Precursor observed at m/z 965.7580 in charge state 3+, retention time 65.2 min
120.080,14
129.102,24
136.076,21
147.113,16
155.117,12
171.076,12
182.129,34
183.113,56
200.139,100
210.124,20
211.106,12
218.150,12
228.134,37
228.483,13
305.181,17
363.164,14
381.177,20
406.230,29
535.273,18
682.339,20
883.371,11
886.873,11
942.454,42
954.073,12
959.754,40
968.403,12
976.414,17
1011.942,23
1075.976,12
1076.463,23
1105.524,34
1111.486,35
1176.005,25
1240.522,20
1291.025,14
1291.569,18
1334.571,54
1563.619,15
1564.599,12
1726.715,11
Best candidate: QVSTEEAQAWCRDNGDYPYFETSAK
Match confidence: 99%
Not ruled out: none close
Modified residues: none; Calculated monoisotopic mass: 2894.2454 Da; Explained intensity: 72%; Bonds covered: 16 of 24; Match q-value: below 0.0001; Protein: Ras-related protein Rab-9A (RAB9A, P51151); Precursor neutral mass: 2894.252 Da; Order taken from the database: Q1-V2, S3-T4, C11-D16, P18-Y19
Peak identities:
200.139	a2
1334.571	y23++
942.454	y8
959.754	prec-H2O+++
228.134	b2
1111.486	y19++
1105.524	y9
406.230	y4
1176.005	y20++
129.102	y1-H2O
1011.942	y17++
136.076	Y immonium
1240.522	y21++
210.124	b2-H2O
682.339	y6
535.273	y5
305.181	y3
976.414	y16++
147.113	y1
120.080	F immonium
218.150	y2
968.403	b17-H2O++
211.106	b2-NH3
1075.976	y18++
883.371	y15++
886.873	b16-H2O++

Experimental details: Sample organism: Homo sapiens. Recorded for this sample: strain: HEK-293T; material: nuclear extract; extract: mNeonGreen-Trap immunoprecipitation. Proteins were subjected to digestion with trypsin. The measurements used Orbitrap Exploris 480 as the mass spectrometer and HCD for fragmentation.